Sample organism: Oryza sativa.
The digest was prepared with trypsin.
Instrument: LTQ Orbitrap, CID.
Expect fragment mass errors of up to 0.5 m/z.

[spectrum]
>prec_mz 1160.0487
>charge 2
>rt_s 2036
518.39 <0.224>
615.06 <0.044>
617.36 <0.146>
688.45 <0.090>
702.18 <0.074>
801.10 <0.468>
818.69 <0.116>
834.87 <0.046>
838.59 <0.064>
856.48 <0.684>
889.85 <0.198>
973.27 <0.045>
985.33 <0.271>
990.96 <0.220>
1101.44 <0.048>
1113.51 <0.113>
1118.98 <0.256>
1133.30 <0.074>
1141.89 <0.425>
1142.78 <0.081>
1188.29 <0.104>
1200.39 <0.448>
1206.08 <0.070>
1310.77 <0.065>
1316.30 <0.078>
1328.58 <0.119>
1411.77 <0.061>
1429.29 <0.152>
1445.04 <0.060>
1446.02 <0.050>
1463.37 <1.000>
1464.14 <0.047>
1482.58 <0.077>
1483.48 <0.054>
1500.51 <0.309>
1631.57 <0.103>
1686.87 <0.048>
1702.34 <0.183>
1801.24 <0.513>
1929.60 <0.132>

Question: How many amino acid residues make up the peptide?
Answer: Peptide length = 24 residues.

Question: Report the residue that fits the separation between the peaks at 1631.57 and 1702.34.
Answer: The difference is 70.77, which corresponds to alanine (A), residue mass 71.04.

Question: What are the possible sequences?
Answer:
  (+42.01)-GDETSTSVATQSQEPAAVGAGSVK (confidence 0.99)

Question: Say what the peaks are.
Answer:
  1463.37 b14
  856.48 y10
  801.10 b8-H2O
  1200.39 y13
  1500.51 y16
  985.33 y11
  1118.98 b11
  990.96 b10
  1702.34 b17
  1429.29 y15
  617.36 y7
  1929.60 b20
  1328.58 y14
  1113.51 y12
  1188.29 b12-H2O
  1631.57 b16
  688.45 y8
  1316.30 b13-H2O
  1482.58 y16-H2O
  702.18 b7-H2O
  1206.08 b12
  1686.87 y18
  834.87 y18-H2O 2+
  973.27 b10-H2O
  615.06 b6-H2O